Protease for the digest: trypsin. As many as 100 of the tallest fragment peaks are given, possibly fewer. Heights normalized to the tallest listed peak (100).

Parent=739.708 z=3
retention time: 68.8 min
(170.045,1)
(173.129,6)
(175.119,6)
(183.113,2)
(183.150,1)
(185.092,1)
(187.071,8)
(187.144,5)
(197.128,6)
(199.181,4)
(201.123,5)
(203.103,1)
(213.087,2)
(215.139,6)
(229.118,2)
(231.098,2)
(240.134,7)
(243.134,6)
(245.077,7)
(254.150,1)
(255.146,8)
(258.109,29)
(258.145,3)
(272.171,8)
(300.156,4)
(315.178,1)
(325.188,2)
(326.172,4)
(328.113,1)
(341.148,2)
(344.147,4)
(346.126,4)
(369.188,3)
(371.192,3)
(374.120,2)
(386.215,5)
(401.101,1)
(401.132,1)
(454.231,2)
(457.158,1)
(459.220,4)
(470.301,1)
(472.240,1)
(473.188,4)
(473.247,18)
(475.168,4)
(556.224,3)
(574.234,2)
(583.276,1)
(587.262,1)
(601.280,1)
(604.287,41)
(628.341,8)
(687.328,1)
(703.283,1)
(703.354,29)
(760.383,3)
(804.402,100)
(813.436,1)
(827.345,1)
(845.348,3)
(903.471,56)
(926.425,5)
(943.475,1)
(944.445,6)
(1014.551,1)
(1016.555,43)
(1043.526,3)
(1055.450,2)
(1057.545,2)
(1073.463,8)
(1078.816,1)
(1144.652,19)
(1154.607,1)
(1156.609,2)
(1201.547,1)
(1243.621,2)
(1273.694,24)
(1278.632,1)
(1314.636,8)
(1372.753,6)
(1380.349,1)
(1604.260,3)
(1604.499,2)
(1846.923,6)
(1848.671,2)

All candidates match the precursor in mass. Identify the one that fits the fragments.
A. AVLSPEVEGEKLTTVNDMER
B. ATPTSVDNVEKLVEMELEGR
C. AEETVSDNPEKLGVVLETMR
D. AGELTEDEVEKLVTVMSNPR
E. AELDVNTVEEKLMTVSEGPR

D
Tally of matched b and y ions: 1 for A, 4 for B, 1 for C, 21 for D and 2 for E.

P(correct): 99%
Ion assignments: {"internal-VT-CO": 173.129, "y1": 175.119, "internal-VT-H2O": 183.113, "internal-GE": 187.071, "internal-LT-CO": 187.144, "internal-LT-H2O": 197.128, "internal-VT": 201.123, "internal-TE-CO": 203.103, "internal-TE-H2O": 213.087, "internal-LT": 215.139, "internal-EV": 229.118, "internal-TE": 231.098, "internal-EK-H2O": 240.134, "internal-EL": 243.134, "internal-ED": 245.077, "y2-NH3": 255.146, "b3": 258.109, "internal-EK": 258.145, "y2": 272.171, "internal-GEL": 300.156, "internal-TED-H2O": 328.113, "internal-DEV": 344.147, "internal-TED": 346.126, "y3-NH3": 369.188, "b4": 371.192, "internal-EDE": 374.120, "y3": 386.215, "b5-H2O": 454.231, "internal-VEKL": 470.301, "b5": 472.240, "internal-EDEV": 473.188, "y4": 473.247, "internal-TEDE": 475.168, "b6-H2O": 583.276, "y5-NH3": 587.262, "b6": 601.280, "y5": 604.287, "y11-H2O 2+": 628.341, "y6": 703.354, "y7": 804.402, "b8-H2O": 827.345, "b8": 845.348, "y8": 903.471, "y9": 1016.555, "b10-H2O": 1055.450, "b10": 1073.463, "y10": 1144.652, "b11": 1201.547, "y11": 1273.694, "b12": 1314.636, "y12": 1372.753, "y16": 1846.923}